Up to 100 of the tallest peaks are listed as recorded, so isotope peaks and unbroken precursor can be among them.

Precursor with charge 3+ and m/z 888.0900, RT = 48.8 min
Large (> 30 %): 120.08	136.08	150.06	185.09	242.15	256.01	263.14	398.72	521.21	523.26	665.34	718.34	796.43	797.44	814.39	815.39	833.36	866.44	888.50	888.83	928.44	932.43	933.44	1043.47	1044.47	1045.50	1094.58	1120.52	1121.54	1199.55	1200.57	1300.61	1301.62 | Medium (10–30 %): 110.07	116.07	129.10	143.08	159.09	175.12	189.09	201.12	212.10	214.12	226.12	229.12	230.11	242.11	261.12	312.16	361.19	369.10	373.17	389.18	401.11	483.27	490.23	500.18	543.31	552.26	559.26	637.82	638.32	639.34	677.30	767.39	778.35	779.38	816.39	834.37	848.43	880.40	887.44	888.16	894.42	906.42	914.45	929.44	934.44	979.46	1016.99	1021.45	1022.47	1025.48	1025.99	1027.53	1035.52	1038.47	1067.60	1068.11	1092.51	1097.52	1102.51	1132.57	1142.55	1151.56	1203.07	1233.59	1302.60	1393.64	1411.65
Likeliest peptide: STPSGFTLDDVIQTGVDNPGHPYIM at M+1
Certainty: 0.90
Other contenders: none in contention
Modifications: none; Share of listed intensity explained: 38%; Bonds covered: 15 of 24; Species: Homo sapiens; Observed mass: 2661.248 Da (M+1 peak); Stretches of unproven order: S1-T2, P3-S4, G5-D9, P19-H21, P22-Y23
Fragment ions: y1+ +M = 150.06; y2+ +I = 263.14; y4+ +PY = 523.26; y7+ +PGH = 814.39; y8+ +N = 928.44; y9+ +D = 1043.47; y10+ +V = 1142.55; y11+ +G = 1199.55; y12+ +T = 1300.61; b2+ +ST = 189.09; b4+ +PS = 373.17; b9+ = 906.42; b10+ +D = 1021.45; b11+ +V = 1120.52; b12+ +I = 1233.59; y13-NH3+ = 1411.65; b6-H2O+ = 559.26; b11-H2O+ = 1102.51; internal PSG = 242.11; internal PSGF = 389.18; internal PSGFT = 490.23; internal PGHPY = 552.26; internal PGHPYI = 665.34; immonium H = 110.07; immonium F = 120.08; immonium Y = 136.08; y7+ 13C = 815.39; y8+ 13C = 929.44; y9+ 13C = 1044.47; y12+ 13C = 1301.62

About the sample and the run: The sample under study is from Homo sapiens. The experiment used HCD for fragmentation.